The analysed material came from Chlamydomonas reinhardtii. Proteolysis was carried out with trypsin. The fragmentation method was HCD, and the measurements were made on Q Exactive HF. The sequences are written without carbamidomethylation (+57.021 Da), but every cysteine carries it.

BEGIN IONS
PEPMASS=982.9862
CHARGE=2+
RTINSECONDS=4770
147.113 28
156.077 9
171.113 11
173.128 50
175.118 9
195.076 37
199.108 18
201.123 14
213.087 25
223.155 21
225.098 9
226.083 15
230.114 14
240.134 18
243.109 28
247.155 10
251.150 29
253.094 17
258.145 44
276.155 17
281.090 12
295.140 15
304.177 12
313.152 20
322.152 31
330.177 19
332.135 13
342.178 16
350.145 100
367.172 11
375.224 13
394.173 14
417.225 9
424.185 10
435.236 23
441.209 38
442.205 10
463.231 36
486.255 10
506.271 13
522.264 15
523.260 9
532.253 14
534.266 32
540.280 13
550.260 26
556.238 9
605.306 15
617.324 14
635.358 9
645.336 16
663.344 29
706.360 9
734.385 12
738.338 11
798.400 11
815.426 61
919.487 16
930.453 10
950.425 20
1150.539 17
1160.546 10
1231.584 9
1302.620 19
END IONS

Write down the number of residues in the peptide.
Residue count: 18.

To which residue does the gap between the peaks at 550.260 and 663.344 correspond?
The separation is 113.084, consistent with leucine or isoleucine (L/I) at residue mass 113.084.

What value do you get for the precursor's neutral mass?
The expression (m/z − 1.00728) × 2 evaluates to 1963.958 Da.

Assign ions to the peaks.
147.11 -> y1, 276.16 -> y2, 375.22 -> y3, 617.32 -> y5, 815.43 -> y7, 930.45 -> y8, 1160.55 -> y10, 1231.58 -> y11, 1302.62 -> y12, 201.12 -> b2, 550.26 -> b5, 663.34 -> b6, 734.39 -> b7, 1150.54 -> b11, 258.15 -> y2-H2O, 486.26 -> y4-NH3, 798.40 -> y7-NH3, 532.25 -> b5-H2O, 645.34 -> b6-H2O, 173.13 -> a2, 522.26 -> a5, 295.14 -> int. PTN-H2O, 313.15 -> int. PTN, 342.18 -> int. NQV, 350.15 -> int. PDH, 441.21 -> int. PTNQ, 463.23 -> int. LPDH, 534.27 -> int. PDHLA, 540.28 -> int. PTNQV, 605.31 -> int. PDHLAA

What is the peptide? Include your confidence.
SLPDHLAATEDPTNQVEK
Estimated confidence: 0.98